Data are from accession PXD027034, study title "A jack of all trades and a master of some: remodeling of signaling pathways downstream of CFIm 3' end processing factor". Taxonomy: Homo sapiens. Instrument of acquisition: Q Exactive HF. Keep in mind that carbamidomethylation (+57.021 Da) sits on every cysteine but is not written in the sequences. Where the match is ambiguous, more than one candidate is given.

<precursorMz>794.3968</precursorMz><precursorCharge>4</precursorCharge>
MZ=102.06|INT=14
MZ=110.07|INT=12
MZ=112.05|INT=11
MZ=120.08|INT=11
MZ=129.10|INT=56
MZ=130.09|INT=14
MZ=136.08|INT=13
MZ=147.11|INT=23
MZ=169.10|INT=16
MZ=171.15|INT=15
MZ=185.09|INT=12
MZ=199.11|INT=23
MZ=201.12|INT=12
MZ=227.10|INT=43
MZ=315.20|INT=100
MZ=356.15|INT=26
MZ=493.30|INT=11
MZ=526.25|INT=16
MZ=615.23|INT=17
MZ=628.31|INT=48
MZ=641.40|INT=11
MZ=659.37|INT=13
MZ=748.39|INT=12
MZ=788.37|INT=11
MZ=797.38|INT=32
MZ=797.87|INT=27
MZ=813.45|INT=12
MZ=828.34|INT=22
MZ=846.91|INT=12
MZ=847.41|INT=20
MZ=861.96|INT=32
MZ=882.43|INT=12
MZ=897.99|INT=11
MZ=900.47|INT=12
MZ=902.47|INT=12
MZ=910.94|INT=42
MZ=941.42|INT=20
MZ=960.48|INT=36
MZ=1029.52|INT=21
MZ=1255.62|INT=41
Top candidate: none found